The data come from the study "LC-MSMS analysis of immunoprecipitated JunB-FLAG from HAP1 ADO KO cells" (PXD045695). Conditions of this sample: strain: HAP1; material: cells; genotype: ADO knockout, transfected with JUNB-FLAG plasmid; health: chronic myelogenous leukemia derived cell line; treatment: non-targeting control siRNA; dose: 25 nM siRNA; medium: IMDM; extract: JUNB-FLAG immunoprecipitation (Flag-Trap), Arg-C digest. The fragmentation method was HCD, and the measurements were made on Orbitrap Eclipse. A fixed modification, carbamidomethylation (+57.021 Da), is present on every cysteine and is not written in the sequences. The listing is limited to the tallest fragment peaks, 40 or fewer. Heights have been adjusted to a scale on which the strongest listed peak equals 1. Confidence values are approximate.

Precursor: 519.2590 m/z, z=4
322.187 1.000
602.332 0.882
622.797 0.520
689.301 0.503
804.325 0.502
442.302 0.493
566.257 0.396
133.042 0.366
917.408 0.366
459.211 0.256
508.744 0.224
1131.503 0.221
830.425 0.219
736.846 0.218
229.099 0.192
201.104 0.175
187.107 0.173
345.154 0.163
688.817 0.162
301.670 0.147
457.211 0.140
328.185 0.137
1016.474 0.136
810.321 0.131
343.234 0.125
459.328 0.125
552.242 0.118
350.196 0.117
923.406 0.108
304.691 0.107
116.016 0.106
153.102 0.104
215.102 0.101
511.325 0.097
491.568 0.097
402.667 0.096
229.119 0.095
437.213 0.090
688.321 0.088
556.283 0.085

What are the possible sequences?
KTIVCPMIDVIDHDDFR
Assignment confidence: 0.99
Also possible: none in contention

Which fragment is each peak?
- 322.187: y2+
- 437.213: y3+
- 552.242: y4+
- 689.301: y5+
- 345.154: y5++
- 804.325: y6+
- 402.667: y6++
- 917.408: y7+
- 459.211: y7++
- 1016.474: y8+
- 508.744: y8++
- 1131.503: y9+
- 566.257: y9++
- 622.797: y10++
- 688.321: y11++
- 736.846: y12++
- 491.568: y12+++
- 343.234: b3+
- 442.302: b4+
- 602.332: b5+
- 301.670: b5++
- 350.196: b6++
- 830.425: b7+
- 187.107: int(DV-CO)
- 201.104: int(PM-CO)
- 215.102: int(DV)
- 229.099: int(PM)
- 229.119: int(ID)
- 328.185: int(IDV)
- 457.211: int(PMID)
- 556.283: int(PMIDV)
- 133.042: C(cam) immonium

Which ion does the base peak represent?
Peak at m/z 322.187, assigned y2+: the last 2 residues (FR), charge 1+.

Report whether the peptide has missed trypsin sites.
Yes, 1: after K1.

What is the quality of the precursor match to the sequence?
A theoretical m/z of 519.2579 puts the error at +2.2 ppm.

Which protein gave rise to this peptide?
Polypeptide N-acetylgalactosaminyltransferase 10 (GALNT10, Q86SR1), residues 259 to 275.